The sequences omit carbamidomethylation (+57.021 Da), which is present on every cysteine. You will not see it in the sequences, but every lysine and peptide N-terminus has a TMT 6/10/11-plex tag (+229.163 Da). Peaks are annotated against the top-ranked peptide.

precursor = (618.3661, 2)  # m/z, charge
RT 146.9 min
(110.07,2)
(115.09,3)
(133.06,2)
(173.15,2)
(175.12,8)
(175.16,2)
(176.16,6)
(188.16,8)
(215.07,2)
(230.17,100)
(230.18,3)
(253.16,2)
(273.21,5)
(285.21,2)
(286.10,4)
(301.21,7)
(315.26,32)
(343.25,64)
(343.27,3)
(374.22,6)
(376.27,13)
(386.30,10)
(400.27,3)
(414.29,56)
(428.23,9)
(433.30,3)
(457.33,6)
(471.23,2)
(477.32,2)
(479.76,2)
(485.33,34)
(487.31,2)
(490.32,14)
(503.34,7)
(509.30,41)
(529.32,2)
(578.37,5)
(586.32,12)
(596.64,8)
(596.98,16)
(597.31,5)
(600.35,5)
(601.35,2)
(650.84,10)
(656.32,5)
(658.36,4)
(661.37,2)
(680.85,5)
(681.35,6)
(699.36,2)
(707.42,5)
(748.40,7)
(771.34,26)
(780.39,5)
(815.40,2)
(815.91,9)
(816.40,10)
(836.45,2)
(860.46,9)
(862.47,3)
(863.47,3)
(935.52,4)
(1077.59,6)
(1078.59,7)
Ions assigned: 376.27 y1 +K, 477.32 y2 +T, 578.37 y3 +T, 707.42 y4 +E, 836.45 y5 +E, 935.52 y6 +V, 301.21 b1 +A, 400.27 b2 +V, 529.32 b3 +E, 658.36 b4 +E, 860.46 b6 +TT, 273.21 a1, 230.17 intact tag
Top candidate: AVEETTK
Probability correct: 90%
Modified residues: only the fixed ones
Molecular formula: C48[13C]8H96N10[15N]2O18
Monoisotopic mass: 1234.7175 Da
Mass error: +0.1 ppm
Matched intensity: 25%
Order taken from the database: none

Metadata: Origin (species): Chlamydomonas reinhardtii. Experimental condition: method: TMT 6-plex, Q Exactive Plus. Proteins were digested with trypsin. Peptides were fragmented with HCD.